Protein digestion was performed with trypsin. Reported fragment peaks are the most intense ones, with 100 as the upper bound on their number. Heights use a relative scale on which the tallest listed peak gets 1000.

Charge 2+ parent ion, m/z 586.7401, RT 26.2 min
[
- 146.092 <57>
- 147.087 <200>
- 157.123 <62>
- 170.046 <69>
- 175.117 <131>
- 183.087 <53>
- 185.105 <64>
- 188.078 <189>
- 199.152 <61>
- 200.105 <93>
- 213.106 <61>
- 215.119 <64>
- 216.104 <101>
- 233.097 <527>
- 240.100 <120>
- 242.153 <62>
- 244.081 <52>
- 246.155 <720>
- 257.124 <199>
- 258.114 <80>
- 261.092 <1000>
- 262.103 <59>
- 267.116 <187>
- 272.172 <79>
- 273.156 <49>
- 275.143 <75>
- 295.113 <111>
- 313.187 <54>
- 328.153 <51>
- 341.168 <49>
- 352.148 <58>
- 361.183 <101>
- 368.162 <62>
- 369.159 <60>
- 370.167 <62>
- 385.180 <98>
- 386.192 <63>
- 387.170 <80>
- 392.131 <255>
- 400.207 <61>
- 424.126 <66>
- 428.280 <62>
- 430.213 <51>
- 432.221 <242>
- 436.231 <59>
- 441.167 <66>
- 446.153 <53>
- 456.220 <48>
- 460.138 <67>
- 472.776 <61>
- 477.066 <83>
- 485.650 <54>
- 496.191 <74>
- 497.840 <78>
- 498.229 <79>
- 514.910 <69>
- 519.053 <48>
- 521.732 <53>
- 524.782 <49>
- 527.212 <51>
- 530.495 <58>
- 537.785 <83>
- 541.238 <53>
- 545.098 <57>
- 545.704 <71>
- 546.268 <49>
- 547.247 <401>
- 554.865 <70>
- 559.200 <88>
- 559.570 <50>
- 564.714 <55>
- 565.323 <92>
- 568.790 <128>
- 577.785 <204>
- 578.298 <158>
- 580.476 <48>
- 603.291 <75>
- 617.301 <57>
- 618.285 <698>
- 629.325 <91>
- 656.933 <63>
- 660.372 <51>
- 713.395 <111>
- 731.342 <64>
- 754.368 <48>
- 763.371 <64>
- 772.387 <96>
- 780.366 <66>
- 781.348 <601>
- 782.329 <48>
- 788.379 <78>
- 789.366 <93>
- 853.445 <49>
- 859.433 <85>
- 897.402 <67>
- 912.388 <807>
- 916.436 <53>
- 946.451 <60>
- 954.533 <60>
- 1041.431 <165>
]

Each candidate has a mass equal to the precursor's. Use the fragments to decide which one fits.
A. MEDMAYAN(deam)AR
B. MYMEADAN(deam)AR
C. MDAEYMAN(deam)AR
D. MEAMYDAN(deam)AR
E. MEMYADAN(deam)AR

Chosen: E (MEMYADAN(deam)AR). The b and y ions that match come to 7 for A, 8 for B, 5 for C, 8 for D and 11 for E.

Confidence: 0.99
Peak annotations:
175.12: y1
233.10: a2
246.16: y2
261.09: b2
267.12: MY-CO internal
295.11: MY internal
361.18: y3
392.13: b3
432.22: y4
547.25: y5
618.29: y6
781.35: y7
912.39: y8
1041.43: y9